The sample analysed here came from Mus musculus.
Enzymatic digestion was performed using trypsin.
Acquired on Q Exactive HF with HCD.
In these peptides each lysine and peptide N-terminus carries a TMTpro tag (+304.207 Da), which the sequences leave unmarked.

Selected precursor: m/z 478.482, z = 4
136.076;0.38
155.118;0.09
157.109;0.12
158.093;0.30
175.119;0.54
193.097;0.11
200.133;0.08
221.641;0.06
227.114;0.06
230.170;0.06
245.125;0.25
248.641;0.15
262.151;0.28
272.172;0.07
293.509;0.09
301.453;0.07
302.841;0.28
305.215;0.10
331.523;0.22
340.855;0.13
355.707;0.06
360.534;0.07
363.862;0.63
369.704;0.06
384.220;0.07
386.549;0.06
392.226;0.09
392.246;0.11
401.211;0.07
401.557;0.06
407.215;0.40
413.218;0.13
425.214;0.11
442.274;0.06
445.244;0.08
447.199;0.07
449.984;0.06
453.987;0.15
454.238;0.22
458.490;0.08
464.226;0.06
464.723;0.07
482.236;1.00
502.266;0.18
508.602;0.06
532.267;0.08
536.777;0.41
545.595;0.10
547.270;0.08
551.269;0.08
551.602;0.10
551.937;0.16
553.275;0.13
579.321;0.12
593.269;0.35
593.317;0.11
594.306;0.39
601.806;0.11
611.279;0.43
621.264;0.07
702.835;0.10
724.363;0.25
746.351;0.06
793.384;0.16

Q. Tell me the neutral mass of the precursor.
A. The expression (m/z − 1.00728) × 4 evaluates to 1909.899 Da.

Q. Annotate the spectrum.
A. y1 +R at 175.119; y2 +S at 262.151; y3 +Y at 425.214; y4 +G at 482.236; y5 +E at 611.279; y6 +L at 724.363; b1 +S at 392.246; b3 +SD at 594.306; b5+++ +RR at 302.841; b6+++ +N at 340.855; y1-H2O at 157.109; y1-NH3 at 158.093; y2-NH3 at 245.125; y4-H2O at 464.226; y5-H2O at 593.269; y7-H3PO4 at 793.384; y9-H3PO4++ at 532.267; b5-NH3++ at 445.244; b6-NH3++ at 502.266; precursor-H3PO4++++ at 453.987; imm Y at 136.076; cleaved tag at 305.215; precursor-H3PO4++++ iso1 at 454.238

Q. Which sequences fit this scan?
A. SSDRRNS[+79.9663]LEGYSR - fairly confident

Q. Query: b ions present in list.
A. b1, b3, b5 and b6.